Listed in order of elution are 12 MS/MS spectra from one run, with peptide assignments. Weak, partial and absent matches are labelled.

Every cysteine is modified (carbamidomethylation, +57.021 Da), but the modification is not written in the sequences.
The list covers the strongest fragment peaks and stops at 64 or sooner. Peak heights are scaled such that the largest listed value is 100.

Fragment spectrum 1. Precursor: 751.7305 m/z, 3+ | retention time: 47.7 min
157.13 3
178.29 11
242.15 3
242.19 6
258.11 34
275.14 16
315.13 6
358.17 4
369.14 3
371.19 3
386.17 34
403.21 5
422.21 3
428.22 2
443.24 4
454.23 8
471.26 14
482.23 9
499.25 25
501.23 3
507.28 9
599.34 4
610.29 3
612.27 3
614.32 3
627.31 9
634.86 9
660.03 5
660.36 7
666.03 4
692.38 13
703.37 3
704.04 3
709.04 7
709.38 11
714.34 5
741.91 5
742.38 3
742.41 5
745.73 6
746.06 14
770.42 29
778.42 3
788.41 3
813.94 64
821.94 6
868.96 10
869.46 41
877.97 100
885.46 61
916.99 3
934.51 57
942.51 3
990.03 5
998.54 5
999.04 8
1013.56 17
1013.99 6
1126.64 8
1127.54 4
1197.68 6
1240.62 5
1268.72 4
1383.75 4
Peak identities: no ion series assigned
Top candidate: no peptide assigned

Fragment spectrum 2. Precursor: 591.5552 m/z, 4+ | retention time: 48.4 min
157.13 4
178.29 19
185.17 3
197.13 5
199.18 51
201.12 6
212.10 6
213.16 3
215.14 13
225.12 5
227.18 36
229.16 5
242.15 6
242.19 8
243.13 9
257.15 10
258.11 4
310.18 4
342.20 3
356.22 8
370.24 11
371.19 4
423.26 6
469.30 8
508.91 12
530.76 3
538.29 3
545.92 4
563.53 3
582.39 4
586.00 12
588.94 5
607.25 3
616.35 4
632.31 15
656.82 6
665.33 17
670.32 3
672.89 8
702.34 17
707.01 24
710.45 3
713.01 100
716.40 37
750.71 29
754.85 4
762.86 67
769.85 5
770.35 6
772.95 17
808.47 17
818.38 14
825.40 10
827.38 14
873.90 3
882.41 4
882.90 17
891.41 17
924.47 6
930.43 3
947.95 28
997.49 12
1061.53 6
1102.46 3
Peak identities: 310.18 [y2 +YK]; 423.26 [y3 +L]; 538.29 [y4 +D]; 825.40 [y7 +SAE]; 924.47 [y8 +V]; 1061.53 [y9 +H]; 656.82 [y11++ +NH]; 762.86 [y13++ +PD]; 508.91 [y13+++]; 827.38 [y14++ +E]; 891.41 [y15++ +Q]; 947.95 [y16++ +L]; 632.31 [y16+++]; 997.49 [y17++ +V]; 665.33 [y17+++]; 713.01 [y18+++ +E[Methyl]]; 750.71 [y19+++ +L]; 227.18 [b2 +IL]; 370.24 [b3 +E[Methyl]]; 469.30 [b4 +V]; 582.39 [b5 +L]; 710.45 [b6 +Q]; 818.38 [y14-H2O++]; 882.41 [y15-H2O++]; 882.90 [y15-NH3++]; 199.18 [a2]; 185.17 [VL-CO internal]; 213.16 [VL internal]; 215.14 [E[Methyl]V-CO internal]; 225.12 [E[Methyl]V-H2O internal]; 229.16 [LE[Methyl]-CO internal]; 242.15 [LQ internal]; 243.13 [E[Methyl]V internal]; 257.15 [LE[Methyl] internal]; 258.11 [QE internal]; 356.22 [LE[Methyl]V internal]; 371.19 [LQE internal]
Top candidate: ILE[Methyl]VLQEPDNHHVSAEDLYK
Posterior probability: 90%
Elemental formula: C105H163N27O35
Error: +4.7 ppm
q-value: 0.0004
Source protein: Ferric uptake regulation protein (fur, P0A9B1)
Organism: Escherichia coli
Stretches of unproven order: P8-D9, N10-H11, S14-E16, Y19-K20

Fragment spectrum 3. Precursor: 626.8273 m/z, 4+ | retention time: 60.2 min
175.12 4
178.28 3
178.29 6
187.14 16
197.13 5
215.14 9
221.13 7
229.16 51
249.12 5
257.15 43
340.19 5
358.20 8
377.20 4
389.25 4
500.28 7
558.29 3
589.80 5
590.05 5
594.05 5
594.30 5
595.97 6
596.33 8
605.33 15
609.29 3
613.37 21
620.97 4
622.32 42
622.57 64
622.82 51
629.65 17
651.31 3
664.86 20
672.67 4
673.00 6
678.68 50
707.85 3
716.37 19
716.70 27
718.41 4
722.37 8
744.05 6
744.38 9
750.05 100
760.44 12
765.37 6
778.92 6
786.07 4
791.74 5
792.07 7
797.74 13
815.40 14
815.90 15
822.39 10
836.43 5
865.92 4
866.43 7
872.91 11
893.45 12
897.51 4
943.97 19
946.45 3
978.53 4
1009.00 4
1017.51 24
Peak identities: no ion series assigned
Top candidate: unknown

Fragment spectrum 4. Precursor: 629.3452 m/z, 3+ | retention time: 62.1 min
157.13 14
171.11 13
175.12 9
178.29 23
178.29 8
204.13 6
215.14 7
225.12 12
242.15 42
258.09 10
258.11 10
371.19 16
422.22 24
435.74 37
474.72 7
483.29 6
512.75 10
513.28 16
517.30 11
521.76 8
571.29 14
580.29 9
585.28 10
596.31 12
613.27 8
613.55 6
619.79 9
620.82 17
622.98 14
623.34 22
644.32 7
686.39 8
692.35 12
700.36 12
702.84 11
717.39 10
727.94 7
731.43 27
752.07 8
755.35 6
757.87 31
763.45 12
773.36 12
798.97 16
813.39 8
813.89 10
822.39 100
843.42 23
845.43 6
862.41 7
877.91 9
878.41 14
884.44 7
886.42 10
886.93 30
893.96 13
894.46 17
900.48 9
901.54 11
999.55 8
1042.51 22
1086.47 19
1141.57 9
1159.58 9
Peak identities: 517.30 [y4]; 731.43 [y6 +TI]; 901.54 [y8 +GL]; 242.15 [b2 +LQ]; 483.29 [b4 +QI]; 884.44 [b7 +EEE[Methyl]]; 1042.51 [b9 +TG]; 225.12 [b2-NH3]; 623.34 [precursor-H2O+++]
Top candidate: LQQIEEE[Methyl]TGLTIE[Methyl]QVK
Posterior probability: 15%
Other candidates: LQQIE[Methyl]EETGLTIE[Methyl]QVK, 10%; LQQIEE[Methyl]ETGLTIE[Methyl]QVK, 10%; none of these, 65%

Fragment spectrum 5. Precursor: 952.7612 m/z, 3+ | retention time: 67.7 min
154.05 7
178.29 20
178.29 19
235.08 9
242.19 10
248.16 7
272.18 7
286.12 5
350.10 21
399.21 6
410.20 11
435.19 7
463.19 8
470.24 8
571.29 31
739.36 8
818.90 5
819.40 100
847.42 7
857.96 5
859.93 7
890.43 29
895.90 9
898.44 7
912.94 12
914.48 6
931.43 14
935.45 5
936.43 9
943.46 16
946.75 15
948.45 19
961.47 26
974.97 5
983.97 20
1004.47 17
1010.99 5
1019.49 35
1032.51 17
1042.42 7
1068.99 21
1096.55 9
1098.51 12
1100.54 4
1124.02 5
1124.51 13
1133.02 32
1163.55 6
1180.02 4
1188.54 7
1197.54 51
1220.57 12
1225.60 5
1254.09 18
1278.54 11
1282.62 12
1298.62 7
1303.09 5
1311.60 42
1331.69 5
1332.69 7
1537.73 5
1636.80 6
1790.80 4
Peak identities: 248.16 [y2 +TK]; 936.43 [y8]; 739.36 [y12++]; 859.93 [y14++ +QL]; 1004.47 [y16++ +CE]; 1068.99 [y17++ +E]; 1133.02 [y18++ +Q]; 1197.54 [y19++ +E]; 1254.09 [y20++ +L]; 1311.60 [y21++ +D]; 235.08 [b2 +SM[Oxidation]]; 350.10 [b3 +D]; 463.19 [b4 +L]; 1124.02 [y18-H2O++]; 1124.51 [y18-NH3++]; 1188.54 [y19-H2O++]; 1303.09 [y21-NH3++]; 435.19 [a4]; 931.43 [precursor-CH4SO+++]; 946.75 [precursor-H2O+++]
Top candidate: SM[Oxidation]DLEQECEQLRE[Methyl]ELNE[Methyl]TNSETK
Posterior probability: 5%
Other candidates: SM[Oxidation]DLEQECEQLREE[Methyl]LNE[Methyl]TNSETK, 5%; SM[Oxidation]DLEQECEQLRE[Methyl]ELNETNSE[Methyl]TK, 5%; SM[Oxidation]DLEQECEQLREE[Methyl]LNETNSE[Methyl]TK, 5%; none of these, 80%

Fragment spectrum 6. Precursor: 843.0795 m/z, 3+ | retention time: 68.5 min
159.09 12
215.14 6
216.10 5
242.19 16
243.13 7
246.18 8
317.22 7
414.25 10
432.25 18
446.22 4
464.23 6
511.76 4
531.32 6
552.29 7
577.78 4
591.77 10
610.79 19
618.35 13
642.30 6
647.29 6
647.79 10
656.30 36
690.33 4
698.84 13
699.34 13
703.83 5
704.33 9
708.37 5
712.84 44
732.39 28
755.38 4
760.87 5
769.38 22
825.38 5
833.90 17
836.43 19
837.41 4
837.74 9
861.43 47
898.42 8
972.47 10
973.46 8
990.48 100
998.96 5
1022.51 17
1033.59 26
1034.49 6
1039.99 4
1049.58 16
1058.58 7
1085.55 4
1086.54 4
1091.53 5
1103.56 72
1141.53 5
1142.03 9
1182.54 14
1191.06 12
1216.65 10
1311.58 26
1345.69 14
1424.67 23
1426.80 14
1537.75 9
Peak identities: no ion series assigned
Top candidate: no confident match

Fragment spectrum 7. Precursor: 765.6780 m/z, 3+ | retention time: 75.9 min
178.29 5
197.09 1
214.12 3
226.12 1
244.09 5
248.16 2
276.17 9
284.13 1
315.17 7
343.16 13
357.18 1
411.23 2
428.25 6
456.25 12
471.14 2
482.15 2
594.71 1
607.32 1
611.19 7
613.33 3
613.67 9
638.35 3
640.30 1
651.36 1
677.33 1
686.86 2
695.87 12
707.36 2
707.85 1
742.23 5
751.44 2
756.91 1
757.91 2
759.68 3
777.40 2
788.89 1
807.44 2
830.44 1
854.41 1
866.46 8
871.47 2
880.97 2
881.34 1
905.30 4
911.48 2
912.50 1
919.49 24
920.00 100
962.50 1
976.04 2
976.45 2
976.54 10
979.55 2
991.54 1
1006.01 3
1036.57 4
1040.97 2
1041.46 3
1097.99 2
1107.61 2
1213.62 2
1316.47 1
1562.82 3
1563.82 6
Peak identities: 248.16 [y2 +TK]; 638.35 [y5 +YNL]; 751.44 [y6 +I]; 866.46 [y7 +D]; 979.55 [y8 +I]; 1036.57 [y9 +G]; 1107.61 [y10 +A]; 695.87 [y13++ +PGE]; 777.40 [y14++ +Y]; 1041.46 [y18++]; 214.12 [b2 +VN]; 343.16 [b3 +E]; 482.15 [b4 +D[Cation:Al]]; 611.19 [b5 +E]; 742.23 [b6 +M]; 905.30 [b7 +Y]; 1316.47 [b12]; 686.86 [y13-H2O++]; 197.09 [b2-NH3]; 315.17 [a3]; 759.68 [precursor-H2O+++]; 284.13 [PGE internal]; 357.18 [AGID internal]
Top candidate: VNEDEMYPGEAGIDIYNLTK + an aluminium ion in place of three protons (+23.958 Da) (site open)
Posterior probability: 90%
Source protein: DNA-directed RNA polymerase subunit beta (rpoB, P0A8V4)
Organism: Escherichia coli

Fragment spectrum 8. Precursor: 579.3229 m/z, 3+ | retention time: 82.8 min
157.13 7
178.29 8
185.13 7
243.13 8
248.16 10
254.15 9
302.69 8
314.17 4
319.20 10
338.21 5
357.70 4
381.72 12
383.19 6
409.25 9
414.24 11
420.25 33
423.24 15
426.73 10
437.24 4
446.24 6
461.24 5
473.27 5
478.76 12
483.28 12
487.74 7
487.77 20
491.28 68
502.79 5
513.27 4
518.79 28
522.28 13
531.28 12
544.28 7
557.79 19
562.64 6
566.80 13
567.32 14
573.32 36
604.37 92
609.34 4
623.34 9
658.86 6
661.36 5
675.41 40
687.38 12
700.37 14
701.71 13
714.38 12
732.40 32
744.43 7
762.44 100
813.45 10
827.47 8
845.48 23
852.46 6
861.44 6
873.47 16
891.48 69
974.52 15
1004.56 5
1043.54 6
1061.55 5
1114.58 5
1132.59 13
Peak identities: 248.16 [y2 +TK]; 319.20 [y3 +A]; 420.25 [y4 +T]; 491.28 [y5 +A]; 604.37 [y6 +L]; 302.69 [y6++]; 675.41 [y7 +A]; 338.21 [y7++]; 762.44 [y8 +S]; 381.72 [y8++]; 891.48 [y9 +E]; 446.24 [y9++]; 1004.56 [y10 +L]; 502.79 [y10++]; 661.36 [b5]; 732.40 [b6 +A]; 845.48 [b7 +L]; 423.24 [b7++]; 974.52 [b8 +E]; 487.77 [b8++]; 1061.55 [b9 +S]; 531.28 [b9++]; 1132.59 [b10 +A]; 566.80 [b10++]; 623.34 [b11++ +L]; 658.86 [b12++ +A]; 473.27 [y5-H2O]; 744.43 [y8-H2O]; 873.47 [y9-H2O]; 437.24 [y9-H2O++]; 254.15 [b2-H2O]; 714.38 [b6-H2O]; 357.70 [b6-H2O++]; 827.47 [b7-H2O]; 414.24 [b7-H2O++]; 478.76 [b8-H2O++]; 1043.54 [b9-H2O]; 522.28 [b9-H2O++]; 1114.58 [b10-H2O]; 557.79 [b10-H2O++]; 573.32 [precursor-H2O+++]; 157.13 [AL-CO internal]; 185.13 [AL internal]; 243.13 [LE internal]; 314.17 [EAL internal]; 461.24 [IFEA internal]
Top candidate: E[Methyl]KIFEALESALATATK
Posterior probability: 75%
Other candidates: EK[Methyl]IFEALESALATATK, 10%; none of these, 15%
Source protein: Transcription termination/antitermination protein NusA (nusA, P0AFF8)
Organism: Escherichia coli

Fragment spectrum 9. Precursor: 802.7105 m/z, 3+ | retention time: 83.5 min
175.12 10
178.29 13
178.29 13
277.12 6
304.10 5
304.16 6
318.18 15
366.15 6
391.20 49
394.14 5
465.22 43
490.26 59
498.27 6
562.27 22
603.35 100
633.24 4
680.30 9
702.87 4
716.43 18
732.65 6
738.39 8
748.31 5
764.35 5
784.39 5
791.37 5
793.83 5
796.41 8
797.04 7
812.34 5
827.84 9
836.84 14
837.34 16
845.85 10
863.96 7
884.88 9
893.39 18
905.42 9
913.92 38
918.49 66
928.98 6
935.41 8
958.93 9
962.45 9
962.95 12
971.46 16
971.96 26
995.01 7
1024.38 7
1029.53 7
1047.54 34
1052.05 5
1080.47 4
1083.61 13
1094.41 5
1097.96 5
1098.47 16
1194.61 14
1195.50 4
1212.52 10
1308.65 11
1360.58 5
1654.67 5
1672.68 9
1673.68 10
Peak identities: 175.12 [y1 +R]; 304.16 [y2 +E]; 391.20 [y3 +S]; 490.26 [y4 +V]; 603.35 [y5 +L]; 716.43 [y6 +I]; 918.49 [y8 +DS]; 1047.54 [y9 +E]; 1194.61 [y10 +F]; 1308.65 [y11 +N]; 971.46 [y16++]; 318.18 [b3 +VAF]; 465.22 [b4 +M[Oxidation]]; 562.27 [b5 +P]; 764.35 [b6 +W[Oxidation]]; 935.41 [b8 +NG]; 1098.47 [b9 +Y]; 1212.52 [b10 +N]; 1029.53 [y9-H2O]; 913.92 [y15-H2O++]; 962.45 [y16-H2O++]; 962.95 [y16-NH3++]; 498.27 [b5-CH4SO]; 1080.47 [b9-H2O]; 1195.50 [b10-NH3]; 1672.68 [b14-H2O]; 797.04 [precursor-NH3+++]; 277.12 [FE internal]; 366.15 [AFM[Oxidation] internal]; 748.31 [PW[Oxidation]NGYN internal]; 971.96 [y16++ iso1]; 1673.68 [b14-H2O iso1]
Top candidate: VAFM[Oxidation]PW[Oxidation]NGYNFEDSILVSER
Posterior probability: 70%
Other candidates: none of these, 30%

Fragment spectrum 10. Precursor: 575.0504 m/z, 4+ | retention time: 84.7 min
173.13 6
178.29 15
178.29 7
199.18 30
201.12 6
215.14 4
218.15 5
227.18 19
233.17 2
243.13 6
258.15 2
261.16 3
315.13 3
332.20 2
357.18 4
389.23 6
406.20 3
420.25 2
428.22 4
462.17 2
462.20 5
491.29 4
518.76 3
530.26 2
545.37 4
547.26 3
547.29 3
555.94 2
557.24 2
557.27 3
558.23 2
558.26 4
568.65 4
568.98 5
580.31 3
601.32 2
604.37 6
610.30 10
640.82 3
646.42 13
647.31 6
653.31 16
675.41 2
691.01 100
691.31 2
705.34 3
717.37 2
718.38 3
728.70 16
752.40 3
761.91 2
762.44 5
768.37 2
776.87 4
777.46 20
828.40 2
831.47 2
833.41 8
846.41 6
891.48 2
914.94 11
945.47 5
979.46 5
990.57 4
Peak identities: 580.31 [y4]; 717.37 [y5 +H]; 846.41 [y6 +E]; 640.82 [y9++ +KYE[Methyl]]; 705.34 [y10++ +E]; 776.87 [y11++ +E[Methyl]]; 833.41 [y12++ +L]; 555.94 [y12+++]; 914.94 [y13++ +Y]; 610.30 [y13+++]; 979.46 [y14++ +E]; 653.31 [y14+++]; 691.01 [y15+++ +L]; 728.70 [y16+++ +L]; 227.18 [b2 +LL]; 828.40 [y6-H2O]; 199.18 [a2]; 215.14 [LE-CO internal]; 243.13 [LE internal]; 258.15 [EK internal]; 406.20 [LEY internal]
Top candidate: LLLEYLE[Methyl]EKYE[Methyl]EHLYER
Posterior probability: 65%
Other candidates: LLLEYLE[Methyl]EK[Methyl]YEEHLYER, 10%; LLLEYLEE[Methyl]KYE[Methyl]EHLYER, 5%; LLLEYLE[Methyl]E[Methyl]KYEEHLYER, 5%; none of these, 15%
Source protein: Glutathione S-transferase class-mu 26 kDa isozyme (P08515)
Organism: Schistosoma japonicum

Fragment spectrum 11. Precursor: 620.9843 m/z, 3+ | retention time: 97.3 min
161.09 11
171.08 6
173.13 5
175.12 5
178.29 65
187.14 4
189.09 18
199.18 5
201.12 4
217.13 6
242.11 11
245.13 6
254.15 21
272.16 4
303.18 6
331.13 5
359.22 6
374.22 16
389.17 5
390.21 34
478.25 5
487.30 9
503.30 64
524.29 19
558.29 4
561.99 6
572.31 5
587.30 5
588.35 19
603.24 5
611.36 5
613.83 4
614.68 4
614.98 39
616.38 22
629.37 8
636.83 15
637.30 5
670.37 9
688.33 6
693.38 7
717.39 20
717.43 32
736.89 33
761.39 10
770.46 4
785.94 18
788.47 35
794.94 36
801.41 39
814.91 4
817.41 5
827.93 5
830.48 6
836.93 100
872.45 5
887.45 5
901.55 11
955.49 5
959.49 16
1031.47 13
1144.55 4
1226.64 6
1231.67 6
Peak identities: no ion series assigned
Top candidate: unassigned

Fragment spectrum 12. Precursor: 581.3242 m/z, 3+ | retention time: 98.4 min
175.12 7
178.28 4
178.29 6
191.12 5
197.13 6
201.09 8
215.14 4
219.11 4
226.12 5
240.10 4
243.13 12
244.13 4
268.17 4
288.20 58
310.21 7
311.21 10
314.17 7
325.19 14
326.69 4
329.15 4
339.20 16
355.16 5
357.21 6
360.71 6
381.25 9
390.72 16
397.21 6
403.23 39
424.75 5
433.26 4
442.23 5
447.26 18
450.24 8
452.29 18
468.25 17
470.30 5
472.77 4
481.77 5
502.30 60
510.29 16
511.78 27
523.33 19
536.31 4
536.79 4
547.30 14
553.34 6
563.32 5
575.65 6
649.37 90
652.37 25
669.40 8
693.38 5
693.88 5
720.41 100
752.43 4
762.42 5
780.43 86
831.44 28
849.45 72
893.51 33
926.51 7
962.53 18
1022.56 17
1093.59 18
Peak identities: 175.12 [y1 +R]; 288.20 [y2 +L]; 403.23 [y3 +D]; 502.30 [y4 +V]; 649.37 [y5 +F]; 325.19 [y5++]; 720.41 [y6 +A]; 360.71 [y6++]; 849.45 [y7 +E]; 962.53 [y8 +L]; 481.77 [y8++]; 693.38 [y12++]; 244.13 [b3 +AAT]; 357.21 [b4 +I]; 470.30 [b5 +L]; 652.37 [b7 +AE[Dehydrated]]; 780.43 [b8 +Q]; 893.51 [b9 +L]; 1022.56 [b10 +E]; 1093.59 [b11 +A]; 831.44 [y7-H2O]; 472.77 [y8-H2O++]; 536.79 [y9-H2O++]; 226.12 [b3-H2O]; 339.20 [b4-H2O]; 452.29 [b5-H2O]; 523.33 [b6-H2O]; 762.42 [b8-H2O]; 752.43 [a8]; 191.12 [AF-CO internal]; 197.13 [TI-H2O internal]; 201.09 [EA internal]; 215.14 [TI internal]; 219.11 [AF internal]; 240.10 [E[Dehydrated]Q internal]; 243.13 [LE internal]; 314.17 [LEA internal]; 442.23 [QLEA internal]; 693.88 [y12++ iso1]
Top candidate: AATILAE[Dehydrated]QLEAFVDLR
Posterior probability: 80%
Other candidates: none of these, 20%

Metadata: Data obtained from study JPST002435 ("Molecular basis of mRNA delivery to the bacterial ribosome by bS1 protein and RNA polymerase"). Species: Escherichia coli. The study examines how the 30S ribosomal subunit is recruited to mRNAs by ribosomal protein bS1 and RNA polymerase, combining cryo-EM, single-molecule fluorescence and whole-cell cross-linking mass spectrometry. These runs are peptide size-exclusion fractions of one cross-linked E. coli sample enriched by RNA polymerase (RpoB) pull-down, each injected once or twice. Sample details: fraction: peptide SEC fraction 8. Enzyme used for proteolysis: trypsin. Instrument = Orbitrap Fusion Lumos; fragmentation = HCD.